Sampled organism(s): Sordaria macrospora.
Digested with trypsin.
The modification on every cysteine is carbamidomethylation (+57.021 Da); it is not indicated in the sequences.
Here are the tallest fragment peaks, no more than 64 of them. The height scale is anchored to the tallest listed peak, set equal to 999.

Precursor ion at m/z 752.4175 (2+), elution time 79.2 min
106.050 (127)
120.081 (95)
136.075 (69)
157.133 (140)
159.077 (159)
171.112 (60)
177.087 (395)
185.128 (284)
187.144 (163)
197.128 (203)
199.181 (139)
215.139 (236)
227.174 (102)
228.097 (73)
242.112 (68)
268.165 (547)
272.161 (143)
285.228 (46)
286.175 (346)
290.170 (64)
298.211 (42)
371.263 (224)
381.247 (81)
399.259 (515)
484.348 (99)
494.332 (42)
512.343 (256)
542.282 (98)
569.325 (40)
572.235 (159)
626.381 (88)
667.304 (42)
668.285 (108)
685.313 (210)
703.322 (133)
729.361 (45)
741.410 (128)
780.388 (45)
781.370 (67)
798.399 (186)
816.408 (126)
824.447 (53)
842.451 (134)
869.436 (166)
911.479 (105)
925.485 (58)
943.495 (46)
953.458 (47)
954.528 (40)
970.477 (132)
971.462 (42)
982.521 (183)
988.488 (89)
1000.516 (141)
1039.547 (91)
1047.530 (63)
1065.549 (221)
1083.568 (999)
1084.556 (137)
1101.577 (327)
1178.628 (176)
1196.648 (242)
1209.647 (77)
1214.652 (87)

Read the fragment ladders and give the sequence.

Precursor m/z 752.4175, charge 2+, neutral mass 1502.820 Da.

The y series is read from the C-terminus and starts from water plus a proton (19.018):
y1 106.050: +87.032 = S
y2 177.087: +71.037 = A
y3 290.170: +113.083 = L/I
From the final y ion to the whole peptide (MH+): 1213.66 = unidentified residues

b ladder (N-terminus first), start = proton (1.007):
b2 215.139: +214.132 = possibly L/I + T (order not shown)
b3 286.175: +71.036 = A
b4 399.259: +113.084 = L/I
b5 512.343: +113.084 = L/I
b6 626.381: +114.038 = N
b7 741.410: +115.029 = D
b8 842.451: +101.041 = T
b9 943.495: +101.044 = T
b10 1000.516: +57.021 = G
b11 1101.577: +101.061 = T
b12 1214.652: +113.075 = L/I
From the last b ion up to MH+ less water: 271.17 = unidentified residues

Putting the steps together: [214.132]ALLNDTTGTLLAS. This is not a full sequence. Read L as L or I.

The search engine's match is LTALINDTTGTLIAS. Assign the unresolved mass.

LT accounts for the 214.132 gap (calc. 214.132).
The whole peptide comes to 1502.819 Da, against 1502.820 measured.

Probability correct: 99%
What each peak is: [(106.05, "y1"), (177.09, "y2"), (290.17, "y3"), (215.14, "b2"), (286.18, "b3"), (399.26, "b4"), (512.34, "b5"), (626.38, "b6"), (741.41, "b7"), (842.45, "b8"), (943.50, "b9"), (1000.52, "b10"), (1101.58, "b11"), (1214.65, "b12"), (159.08, "y2-H2O"), (272.16, "y3-H2O"), (197.13, "b2-H2O"), (268.17, "b3-H2O"), (381.25, "b4-H2O"), (494.33, "b5-H2O"), (824.45, "b8-H2O"), (925.49, "b9-H2O"), (982.52, "b10-H2O"), (1083.57, "b11-H2O"), (1084.56, "b11-NH3"), (1196.65, "b12-H2O"), (187.14, "a2"), (371.26, "a4"), (484.35, "a5"), (157.13, "internal-AL-CO"), (185.13, "internal-AL"), (199.18, "internal-LI-CO"), (227.17, "internal-LI"), (298.21, "internal-ALI")]